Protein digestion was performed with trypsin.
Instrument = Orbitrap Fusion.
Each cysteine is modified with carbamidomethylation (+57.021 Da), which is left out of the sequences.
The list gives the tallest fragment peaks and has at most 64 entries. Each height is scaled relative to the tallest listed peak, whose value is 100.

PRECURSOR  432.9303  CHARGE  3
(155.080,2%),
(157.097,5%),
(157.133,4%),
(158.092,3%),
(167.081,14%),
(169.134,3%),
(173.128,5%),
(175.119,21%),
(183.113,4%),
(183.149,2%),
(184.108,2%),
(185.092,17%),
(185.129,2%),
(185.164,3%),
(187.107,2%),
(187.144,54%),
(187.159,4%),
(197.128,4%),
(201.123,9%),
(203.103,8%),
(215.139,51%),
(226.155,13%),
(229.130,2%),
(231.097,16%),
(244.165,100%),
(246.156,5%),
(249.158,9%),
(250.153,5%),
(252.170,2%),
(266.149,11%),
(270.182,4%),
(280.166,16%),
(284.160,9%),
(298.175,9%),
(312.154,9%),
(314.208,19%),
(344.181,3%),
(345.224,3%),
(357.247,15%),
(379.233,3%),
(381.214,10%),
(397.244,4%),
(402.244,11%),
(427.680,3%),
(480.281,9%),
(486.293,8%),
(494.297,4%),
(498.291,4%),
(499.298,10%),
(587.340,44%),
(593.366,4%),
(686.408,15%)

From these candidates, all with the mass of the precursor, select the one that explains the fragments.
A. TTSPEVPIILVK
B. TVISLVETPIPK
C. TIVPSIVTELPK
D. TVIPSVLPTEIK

Choice C (TIVPSIVTELPK). How many b and y ions match? 1 for A, 4 for B, 8 for C and 4 for D.

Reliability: 99%
Fragment matches: y2 (244.165), y3 (357.247), y4 (486.293), y5 (587.340), y6 (686.408), b2 (215.139), b3 (314.208), b5 (498.291), y2-H2O (226.155), b2-H2O (197.128), b5-H2O (480.281), b6-H2O (593.366), a2 (187.144), int(PS-CO) (157.097), int(PS-H2O) (167.081), int(SI-CO) (173.128), int(SI-H2O) (183.113), int(PS) (185.092), int(SI) (201.123), int(TE-CO) (203.103), int(TE) (231.097), int(VPS-H2O) (266.149), int(PSI-H2O) (280.166), int(VPS) (284.160), int(PSI) (298.175), int(TEL) (344.181), int(IVPS) (397.244)